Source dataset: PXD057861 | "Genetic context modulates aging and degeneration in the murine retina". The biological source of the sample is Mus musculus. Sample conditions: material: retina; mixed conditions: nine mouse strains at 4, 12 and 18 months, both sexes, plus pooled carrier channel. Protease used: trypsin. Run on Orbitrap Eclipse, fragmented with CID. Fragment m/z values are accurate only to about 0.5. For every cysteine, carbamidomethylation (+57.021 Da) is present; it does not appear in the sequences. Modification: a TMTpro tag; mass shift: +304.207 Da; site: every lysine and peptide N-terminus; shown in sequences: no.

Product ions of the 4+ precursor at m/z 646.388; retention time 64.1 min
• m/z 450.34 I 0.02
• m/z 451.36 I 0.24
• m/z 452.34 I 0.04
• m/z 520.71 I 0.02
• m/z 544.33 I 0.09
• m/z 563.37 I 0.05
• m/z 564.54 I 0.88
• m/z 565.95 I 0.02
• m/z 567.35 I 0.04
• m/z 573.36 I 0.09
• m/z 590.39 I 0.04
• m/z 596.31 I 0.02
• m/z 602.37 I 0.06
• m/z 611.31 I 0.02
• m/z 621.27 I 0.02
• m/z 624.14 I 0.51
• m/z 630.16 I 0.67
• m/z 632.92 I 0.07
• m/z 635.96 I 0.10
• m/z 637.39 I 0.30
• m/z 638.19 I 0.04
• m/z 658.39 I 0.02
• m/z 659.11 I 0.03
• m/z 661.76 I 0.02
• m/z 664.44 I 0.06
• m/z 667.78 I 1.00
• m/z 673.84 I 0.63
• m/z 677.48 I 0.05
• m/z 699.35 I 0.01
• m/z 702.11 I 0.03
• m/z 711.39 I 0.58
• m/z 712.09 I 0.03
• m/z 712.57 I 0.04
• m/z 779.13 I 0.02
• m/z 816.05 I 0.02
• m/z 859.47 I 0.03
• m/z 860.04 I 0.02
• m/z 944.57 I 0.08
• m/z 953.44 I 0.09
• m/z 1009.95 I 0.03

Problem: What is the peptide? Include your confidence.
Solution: IKHEDTNLASSTIIK 0.95

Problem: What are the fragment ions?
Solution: y1 at 451.36; y1 M+1 at 452.34; b9+++ at 544.33; y2 at 564.54; b10+++ at 573.36; b13+++ at 673.84; y3 at 677.48; b10++ at 859.47; b12-H2O++ at 944.57; b12++ at 953.44

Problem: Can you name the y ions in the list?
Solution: y1, y2 and y3.